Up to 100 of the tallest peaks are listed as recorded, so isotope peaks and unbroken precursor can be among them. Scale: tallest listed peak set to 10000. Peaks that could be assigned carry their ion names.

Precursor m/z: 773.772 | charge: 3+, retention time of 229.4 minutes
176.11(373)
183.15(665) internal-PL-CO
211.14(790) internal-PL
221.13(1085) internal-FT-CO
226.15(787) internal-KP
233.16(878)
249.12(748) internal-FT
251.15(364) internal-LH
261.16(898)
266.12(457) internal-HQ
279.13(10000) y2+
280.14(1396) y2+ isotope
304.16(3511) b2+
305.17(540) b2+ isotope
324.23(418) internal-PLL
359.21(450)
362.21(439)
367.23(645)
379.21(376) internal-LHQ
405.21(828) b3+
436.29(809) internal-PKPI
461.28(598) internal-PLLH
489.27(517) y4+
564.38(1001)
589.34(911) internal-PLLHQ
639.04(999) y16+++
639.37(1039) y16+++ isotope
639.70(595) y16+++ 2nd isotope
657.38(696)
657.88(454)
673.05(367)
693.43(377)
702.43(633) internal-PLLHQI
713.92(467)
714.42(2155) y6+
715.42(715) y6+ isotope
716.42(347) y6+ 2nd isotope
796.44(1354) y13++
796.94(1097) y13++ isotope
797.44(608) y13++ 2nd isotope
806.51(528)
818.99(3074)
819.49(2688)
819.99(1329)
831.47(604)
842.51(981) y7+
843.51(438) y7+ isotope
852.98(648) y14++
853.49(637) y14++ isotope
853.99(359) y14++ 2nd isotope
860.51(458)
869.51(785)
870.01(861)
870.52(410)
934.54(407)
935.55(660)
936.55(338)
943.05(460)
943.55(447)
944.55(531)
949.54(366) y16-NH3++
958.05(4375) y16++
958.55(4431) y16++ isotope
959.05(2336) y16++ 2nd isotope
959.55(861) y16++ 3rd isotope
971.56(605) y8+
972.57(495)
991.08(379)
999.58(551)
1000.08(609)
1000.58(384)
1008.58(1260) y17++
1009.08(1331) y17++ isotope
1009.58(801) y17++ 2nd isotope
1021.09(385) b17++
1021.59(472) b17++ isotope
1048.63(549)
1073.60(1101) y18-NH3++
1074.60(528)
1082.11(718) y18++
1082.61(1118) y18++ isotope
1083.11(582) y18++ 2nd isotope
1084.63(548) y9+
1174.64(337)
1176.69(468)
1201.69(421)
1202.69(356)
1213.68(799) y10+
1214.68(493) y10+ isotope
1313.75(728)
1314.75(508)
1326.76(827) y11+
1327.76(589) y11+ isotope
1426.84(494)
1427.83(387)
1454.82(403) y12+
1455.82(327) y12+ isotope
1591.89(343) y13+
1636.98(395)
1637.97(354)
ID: (+43.01)-IFTPLLHQIELEKPKPIPY 99%
Modified residues: carbamylation on the N-terminus | Matched intensity: 69% | Backbone bonds with an ion: 14 of 18 | Taxon: Homo sapiens

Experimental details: Sample source (organism): Homo sapiens. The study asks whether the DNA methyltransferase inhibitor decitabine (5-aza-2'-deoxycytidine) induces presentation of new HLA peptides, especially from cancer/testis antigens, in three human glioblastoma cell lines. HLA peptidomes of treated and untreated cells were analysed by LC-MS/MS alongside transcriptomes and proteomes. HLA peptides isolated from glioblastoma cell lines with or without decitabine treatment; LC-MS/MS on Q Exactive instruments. Recorded for this sample: material: glioblastoma cell line cells. Precursors were fragmented using HCD.